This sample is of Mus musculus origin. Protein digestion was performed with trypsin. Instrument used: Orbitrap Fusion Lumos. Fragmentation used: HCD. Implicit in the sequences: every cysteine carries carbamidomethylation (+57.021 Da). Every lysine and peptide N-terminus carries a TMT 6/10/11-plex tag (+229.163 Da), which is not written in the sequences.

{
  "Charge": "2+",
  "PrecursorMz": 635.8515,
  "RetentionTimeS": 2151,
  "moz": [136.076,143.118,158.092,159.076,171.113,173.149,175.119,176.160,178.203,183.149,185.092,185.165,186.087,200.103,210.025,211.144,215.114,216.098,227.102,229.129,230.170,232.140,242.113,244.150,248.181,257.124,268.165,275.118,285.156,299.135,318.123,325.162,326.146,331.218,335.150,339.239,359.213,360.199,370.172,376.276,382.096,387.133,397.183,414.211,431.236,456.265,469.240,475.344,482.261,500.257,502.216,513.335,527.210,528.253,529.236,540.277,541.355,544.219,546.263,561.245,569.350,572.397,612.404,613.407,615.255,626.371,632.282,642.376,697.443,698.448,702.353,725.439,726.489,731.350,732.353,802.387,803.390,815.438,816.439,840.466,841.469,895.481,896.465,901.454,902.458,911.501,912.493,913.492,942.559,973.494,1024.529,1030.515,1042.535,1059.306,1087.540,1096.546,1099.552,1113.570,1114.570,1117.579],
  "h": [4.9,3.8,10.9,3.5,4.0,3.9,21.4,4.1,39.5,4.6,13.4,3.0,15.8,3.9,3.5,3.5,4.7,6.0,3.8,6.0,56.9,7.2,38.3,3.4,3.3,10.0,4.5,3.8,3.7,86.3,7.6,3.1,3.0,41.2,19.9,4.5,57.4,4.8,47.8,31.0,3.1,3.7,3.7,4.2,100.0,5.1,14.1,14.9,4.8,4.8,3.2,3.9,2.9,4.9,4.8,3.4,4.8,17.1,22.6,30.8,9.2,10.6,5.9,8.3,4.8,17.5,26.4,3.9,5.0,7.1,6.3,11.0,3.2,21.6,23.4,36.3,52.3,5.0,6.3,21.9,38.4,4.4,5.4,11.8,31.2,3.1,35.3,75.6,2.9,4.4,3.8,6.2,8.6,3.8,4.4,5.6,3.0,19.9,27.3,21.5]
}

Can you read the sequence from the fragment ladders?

Precursor m/z 635.8515, charge 2+, neutral mass 1269.688 Da.

y series, C-terminal end first, starting from the mass of water plus a proton (19.018):
y1 175.119: +156.101 = R
y2 232.140: +57.021 = G
y3 360.199: +128.059 = Q
y4 431.236: +71.037 = A
y5 546.263: +115.027 = possibly D
y? 702.353: +156.090 = a mass that would fit R, or G + V
y? 815.438: +113.085 = L/I
y? 912.493: +97.055 = P
Subtract the last y ion from the whole peptide (MH+): 358.20 = E with the terminal +229.16

We read the b series from the N-terminus, starting from a proton (1.007):
b1 359.213: +358.206 = E with the terminal +229.16
b2 456.265: +97.052 = P
b3 569.350: +113.085 = L/I
b4 626.371: +57.021 = G
b5 725.439: +99.068 = V
b6 840.466: +115.027 = possibly D
b7 911.501: +71.035 = A
MH+ minus water minus the last b ion: 341.18 = residues not identified by this step

So far the sequence reads EPLGV<gap 115.027>AQGR, with masses in place of the unread parts. I and L are not distinguished.

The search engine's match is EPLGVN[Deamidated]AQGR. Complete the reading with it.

Gap 115.027 -> N[Deamidated] (115.027)
Total: 1269.688 Da calculated, 1269.688 Da from the precursor.

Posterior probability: 0.99
Fragment annotation: 158.092 = y1-17, 175.119 = y1, 215.114 = y2-17, 230.170 = whole tag, 232.140 = y2, 257.124 = internal AQG, 268.165 = internal PLG, 331.218 = a1, 359.213 = b1, 360.199 = y3, 414.211 = y4-17, 431.236 = y4, 456.265 = b2, 482.261 = internal PLGVN[Deamidated], 529.236 = y5-17, 541.355 = a3, 546.263 = y5, 569.350 = b3, 626.371 = b4, 697.443 = a5, 702.353 = y7, 725.439 = b5, 815.438 = y8, 840.466 = b6, 911.501 = b7, 912.493 = y9